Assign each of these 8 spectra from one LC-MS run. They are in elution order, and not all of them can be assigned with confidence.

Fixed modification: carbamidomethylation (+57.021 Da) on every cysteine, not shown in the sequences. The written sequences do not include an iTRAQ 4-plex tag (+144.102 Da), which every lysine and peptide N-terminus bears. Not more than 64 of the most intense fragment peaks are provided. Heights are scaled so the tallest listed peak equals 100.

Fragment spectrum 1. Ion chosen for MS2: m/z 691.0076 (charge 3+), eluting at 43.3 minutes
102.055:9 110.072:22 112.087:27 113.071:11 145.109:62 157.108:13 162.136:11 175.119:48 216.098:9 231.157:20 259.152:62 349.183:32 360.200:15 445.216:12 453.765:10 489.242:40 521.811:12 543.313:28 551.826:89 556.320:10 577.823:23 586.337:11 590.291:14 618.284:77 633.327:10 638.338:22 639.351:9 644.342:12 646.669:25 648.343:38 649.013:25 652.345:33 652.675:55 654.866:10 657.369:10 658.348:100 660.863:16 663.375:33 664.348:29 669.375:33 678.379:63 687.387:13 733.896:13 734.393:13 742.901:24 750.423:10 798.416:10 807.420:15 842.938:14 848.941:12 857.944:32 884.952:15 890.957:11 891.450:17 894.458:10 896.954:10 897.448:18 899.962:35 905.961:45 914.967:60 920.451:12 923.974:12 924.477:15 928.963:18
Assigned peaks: 658.348 (p-98^3), 551.826 (y8^2), 618.284 (b4), 678.379 (y11-98^2), 145.109 (whole tag), 259.152 (b1), 175.119 (y1), 489.242 (b3), 899.962 (b14-98^2), 857.944 (y14-98^2), 349.183 (y3), 543.313 (y8-17^2), 112.087 (immonium R-17), 742.901 (y12-98^2), 231.157 (a1), 807.420 (y13-98^2), 360.200 (b2), 590.291 (a4), 157.108 (y1-18), 586.337 (y9-98^2), 750.423 (y5), 453.765 (y6^2), 102.055 (immonium E)
Peptide call: NTEEPSS(ph)PVRKESSR
Chance of being right: 0.95

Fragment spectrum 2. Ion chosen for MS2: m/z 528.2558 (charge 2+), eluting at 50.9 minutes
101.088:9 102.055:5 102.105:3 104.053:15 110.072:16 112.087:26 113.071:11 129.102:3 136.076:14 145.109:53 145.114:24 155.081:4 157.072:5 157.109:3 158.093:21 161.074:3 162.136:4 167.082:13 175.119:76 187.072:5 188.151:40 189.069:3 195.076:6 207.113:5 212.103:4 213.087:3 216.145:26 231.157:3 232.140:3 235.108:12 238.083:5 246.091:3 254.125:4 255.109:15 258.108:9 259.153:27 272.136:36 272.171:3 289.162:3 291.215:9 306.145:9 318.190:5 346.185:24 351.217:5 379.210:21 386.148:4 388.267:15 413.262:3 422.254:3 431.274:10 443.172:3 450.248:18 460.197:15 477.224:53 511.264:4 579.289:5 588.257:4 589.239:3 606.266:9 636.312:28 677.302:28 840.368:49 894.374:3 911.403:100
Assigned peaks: 175.119 (y1), 145.109 (whole tag), 477.224 (y4), 840.368 (y7), 188.151 (a1), 272.136 (y2-17), 636.312 (b5), 677.302 (y6), 216.145 (b1), 112.087 (immonium R-17), 158.093 (y1-17), 379.210 (b2), 450.248 (b3), 104.053 (immonium M), 460.197 (y4-17), 136.076 (immonium Y), 235.108 (int. YA), 606.266 (y5), 258.108 (int. AEG), 351.217 (a2), 207.113 (int. YA-28), 579.289 (b4), 102.055 (immonium E), 187.072 (int. EG), 588.257 (y5-18), 189.069 (int. GM), 246.091 (int. MN), 589.239 (y5-17), 422.254 (a3), 161.074 (int. GM-28), 289.162 (y2), 157.109 (y1-18)
Peptide call: AYAEGMNR
Chance of being right: 0.99

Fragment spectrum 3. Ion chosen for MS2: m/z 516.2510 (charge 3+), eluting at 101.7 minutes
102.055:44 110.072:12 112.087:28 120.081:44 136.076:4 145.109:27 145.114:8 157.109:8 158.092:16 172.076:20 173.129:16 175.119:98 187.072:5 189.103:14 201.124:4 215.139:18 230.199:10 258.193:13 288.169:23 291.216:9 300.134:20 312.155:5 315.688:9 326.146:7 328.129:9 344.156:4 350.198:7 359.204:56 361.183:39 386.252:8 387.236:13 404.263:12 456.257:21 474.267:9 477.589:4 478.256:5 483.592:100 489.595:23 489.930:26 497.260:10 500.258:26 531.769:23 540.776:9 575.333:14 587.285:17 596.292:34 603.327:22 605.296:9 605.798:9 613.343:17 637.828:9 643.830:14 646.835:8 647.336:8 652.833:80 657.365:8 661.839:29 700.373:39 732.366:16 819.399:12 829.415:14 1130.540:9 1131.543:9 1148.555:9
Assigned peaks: 483.592 (p-98^3), 175.119 (y1), 359.204 (y6^2), 120.081 (immonium F), 102.055 (immonium E), 361.183 (y3), 700.373 (y6-17), 596.292 (y10-98^2), 112.087 (immonium R-17), 145.109 (whole tag), 500.258 (y4-17), 531.769 (y9-98^2), 603.327 (b4-98), 456.257 (b3-98), 613.343 (y5-17), 173.129 (int. SL-28), 158.092 (y1-17), 732.366 (b5-98), 829.415 (y7-17), 387.236 (b2), 258.193 (b1), 819.399 (b6-98), 497.260 (y8^2), 230.199 (a1), 315.688 (y5^2), 637.828 (b10-98^2), 157.109 (y1-18), 350.198 (y6-18^2), 187.072 (int. GE), 201.124 (int. SL), 344.156 (y3-17)
Peptide call: LES(ph)FESLRGER
Chance of being right: 0.99

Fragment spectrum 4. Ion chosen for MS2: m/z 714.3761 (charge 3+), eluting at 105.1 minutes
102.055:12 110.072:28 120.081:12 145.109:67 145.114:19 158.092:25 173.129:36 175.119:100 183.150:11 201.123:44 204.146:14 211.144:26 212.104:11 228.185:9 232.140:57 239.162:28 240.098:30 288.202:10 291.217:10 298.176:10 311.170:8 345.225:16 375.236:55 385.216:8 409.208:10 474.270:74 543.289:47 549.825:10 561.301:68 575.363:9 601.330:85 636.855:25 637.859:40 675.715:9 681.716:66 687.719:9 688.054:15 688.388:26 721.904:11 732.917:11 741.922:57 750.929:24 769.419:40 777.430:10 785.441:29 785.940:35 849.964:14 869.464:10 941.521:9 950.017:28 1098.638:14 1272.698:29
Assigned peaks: 175.119 (y1), 601.330 (y5), 474.270 (b3), 561.301 (b4), 145.109 (whole tag), 681.716 (p-98^3), 741.922 (y13-98^2), 232.140 (b1), 375.236 (y3), 543.289 (b4-18), 201.123 (int. LS), 637.859 (b10^2), 769.419 (y7-98), 173.129 (int. LS-28), 785.940 (y14-98^2 iso1), 785.441 (y14-98^2), 1272.698 (y11-98), 211.144 (int. PL), 636.855 (y11-98^2), 158.092 (y1-17), 345.225 (b2), 204.146 (a1), 1098.638 (y9-98), 849.964 (y15-98^2), 102.055 (immonium E), 721.904 (b12-98^2), 183.150 (int. PL-28), 288.202 (y2), 549.825 (y9-98^2), 298.176 (int. SPL), 385.216 (y7-98^2)
Peptide call: SLESPLSSGKVS(ph)PESIR
Chance of being right: 0.99

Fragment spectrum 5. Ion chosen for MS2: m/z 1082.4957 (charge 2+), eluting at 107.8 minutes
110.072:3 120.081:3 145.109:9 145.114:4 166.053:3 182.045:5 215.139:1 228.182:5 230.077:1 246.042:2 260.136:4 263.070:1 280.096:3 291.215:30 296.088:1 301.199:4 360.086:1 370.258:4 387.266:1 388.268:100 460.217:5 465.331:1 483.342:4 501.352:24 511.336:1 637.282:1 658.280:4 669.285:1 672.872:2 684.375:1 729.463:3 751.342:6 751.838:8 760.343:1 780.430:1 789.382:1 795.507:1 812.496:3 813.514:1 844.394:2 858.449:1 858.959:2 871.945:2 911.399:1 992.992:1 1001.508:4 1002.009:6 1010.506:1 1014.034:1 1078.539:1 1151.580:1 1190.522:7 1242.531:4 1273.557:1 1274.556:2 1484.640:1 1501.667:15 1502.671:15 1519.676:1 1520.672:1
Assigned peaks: 388.268 (y2), 291.215 (y1), 501.352 (y3), 145.109 (whole tag), 1190.522 (b9-64), 460.217 (b3), 483.342 (y3-18), 370.258 (y2-18), 260.136 (b1), 658.280 (b5-64), 812.496 (y6-98), 120.081 (immonium F), 729.463 (y5), 672.872 (y10-98^2), 263.070 (int. M(ox)D), 669.285 (b10-98^2)
Peptide call: DAEM(ox)DRNFDT(ph)LDLPK
Chance of being right: 0.99

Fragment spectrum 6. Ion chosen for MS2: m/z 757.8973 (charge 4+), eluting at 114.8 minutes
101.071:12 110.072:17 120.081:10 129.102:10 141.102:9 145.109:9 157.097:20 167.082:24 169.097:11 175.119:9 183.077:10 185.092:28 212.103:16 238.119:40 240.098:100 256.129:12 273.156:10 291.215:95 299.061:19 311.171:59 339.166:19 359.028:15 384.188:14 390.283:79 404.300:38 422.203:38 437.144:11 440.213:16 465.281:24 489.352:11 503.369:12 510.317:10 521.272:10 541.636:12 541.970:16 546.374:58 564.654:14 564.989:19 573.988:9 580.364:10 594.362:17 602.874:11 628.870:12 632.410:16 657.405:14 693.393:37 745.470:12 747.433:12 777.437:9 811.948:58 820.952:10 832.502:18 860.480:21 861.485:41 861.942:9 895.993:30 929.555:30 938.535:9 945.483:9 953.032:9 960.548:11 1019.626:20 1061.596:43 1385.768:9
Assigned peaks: 291.215 (y1), 390.283 (y2), 546.374 (y4), 238.119 (int. PSA-18), 693.393 (b10-98^2), 929.555 (y8), 465.281 (y8^2), 1019.626 (b6), 832.502 (y7), 594.362 (b8^2), 384.188 (int. PSAQ), 657.405 (y5-17), 101.071 (immonium Q), 256.129 (int. PSA), 628.870 (b9-98^2), 745.470 (y6), 747.433 (b5), 489.352 (y3), 120.081 (immonium F), 510.317 (b6^2), 777.437 (b12-98^2), 145.109 (whole tag), 1385.768 (b10-98)
Peptide call: RLEFGKPAS(ph)EPAS(ph)PALPSAQGVVK
Chance of being right: 0.99

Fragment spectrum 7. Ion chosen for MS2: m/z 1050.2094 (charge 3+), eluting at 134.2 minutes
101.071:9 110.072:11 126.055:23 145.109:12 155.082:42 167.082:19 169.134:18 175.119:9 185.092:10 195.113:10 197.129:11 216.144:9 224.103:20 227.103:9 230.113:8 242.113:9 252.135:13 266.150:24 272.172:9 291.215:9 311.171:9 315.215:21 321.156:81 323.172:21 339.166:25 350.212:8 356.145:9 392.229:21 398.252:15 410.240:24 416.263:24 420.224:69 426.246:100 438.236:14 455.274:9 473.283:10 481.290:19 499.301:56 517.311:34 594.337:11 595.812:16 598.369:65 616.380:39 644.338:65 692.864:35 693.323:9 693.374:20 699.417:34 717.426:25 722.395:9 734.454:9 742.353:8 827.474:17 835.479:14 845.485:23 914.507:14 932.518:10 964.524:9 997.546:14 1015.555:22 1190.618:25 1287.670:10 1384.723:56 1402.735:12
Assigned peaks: 426.246 (y4), 598.369 (b5-18), 644.338 (y12-98^2), 1384.723 (y13-98), 499.301 (b4-18), 155.082 (int. PG), 616.380 (b5), 692.864 (y13-98^2), 699.417 (b6-18), 517.311 (b4), 717.426 (b6), 1190.618 (y11-98), 339.166 (int. PGPS), 416.263 (b3), 845.485 (b7), 1015.555 (b9-18), 315.215 (b2), 224.103 (int. GPS-18), 167.082 (int. PS-18), 169.134 (int. PV-28), 827.474 (b7-18), 595.812 (y11-98^2), 398.252 (b3-18), 438.236 (int. PGPSV), 914.507 (b8-18), 835.479 (y8-98), 252.135 (int. PGP), 145.109 (whole tag), 197.129 (int. PV), 594.337 (y6-98), 1287.670 (y12-98), 185.092 (int. PS), 932.518 (b8), 195.113 (int. PP), 722.395 (y7-98), 227.103 (int. PE), 964.524 (y9-98), 356.145 (int. PEE), 101.071 (immonium Q), 216.144 (b1), 693.323 (y12^2), 175.119 (y1), 272.172 (y2), 242.113 (int. GPS), 230.113 (int. TQ)
Peptide call: AVTTVTQSTPVPGPSVPPPEELQVS(ph)PGPR
Chance of being right: 0.99

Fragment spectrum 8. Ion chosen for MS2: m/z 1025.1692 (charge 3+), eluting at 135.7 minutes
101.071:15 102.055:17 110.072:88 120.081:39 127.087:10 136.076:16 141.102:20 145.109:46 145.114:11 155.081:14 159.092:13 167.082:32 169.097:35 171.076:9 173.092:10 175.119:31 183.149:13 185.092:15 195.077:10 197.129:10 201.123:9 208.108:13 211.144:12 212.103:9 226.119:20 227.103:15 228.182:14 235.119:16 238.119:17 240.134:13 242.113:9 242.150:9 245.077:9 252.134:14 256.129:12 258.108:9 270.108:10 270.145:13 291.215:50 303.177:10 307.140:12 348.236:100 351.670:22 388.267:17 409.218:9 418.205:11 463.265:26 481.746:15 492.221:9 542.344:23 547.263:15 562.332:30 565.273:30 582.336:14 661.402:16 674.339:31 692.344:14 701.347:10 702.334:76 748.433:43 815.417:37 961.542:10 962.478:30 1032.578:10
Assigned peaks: 348.236 (y2), 110.072 (immonium H), 702.334 (b5), 291.215 (y1), 145.109 (whole tag), 748.433 (y6), 120.081 (immonium F), 815.417 (b6), 169.097 (int. PA), 167.082 (int. SP-18), 674.339 (a5), 562.332 (y4), 962.478 (b7), 565.273 (b4), 463.265 (y3), 351.670 (b5^2), 141.102 (int. PA-28), 102.055 (immonium E), 238.119 (int. SPA-18), 661.402 (y5), 547.263 (b4-18), 185.092 (int. SP), 481.746 (b7^2), 155.081 (int. AT-18), 252.134 (int. PAT-18), 240.134 (int. PAA), 270.145 (int. PAT), 256.129 (int. SPA), 418.205 (b3), 303.177 (a2), 1032.578 (y9), 173.092 (int. AT), 701.347 (b12-98^2), 961.542 (y8)
Peptide call: DASFHIFPATS(ph)TAESSPAANVSVVDGK
Chance of being right: 0.35
Alternatives: DASFHIFPAT(ph)STAESSPAANVSVVDGK, probability 0.25; DASFHIFPATST(ph)AESSPAANVSVVDGK, probability 0.20; DASFHIFPATSTAESS(ph)PAANVSVVDGK, probability 0.15
Localization is not certain.

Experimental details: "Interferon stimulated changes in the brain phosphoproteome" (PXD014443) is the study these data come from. Organism: Mus musculus. Protein digestion was performed with trypsin. The experiment used Q Exactive as its mass spectrometer.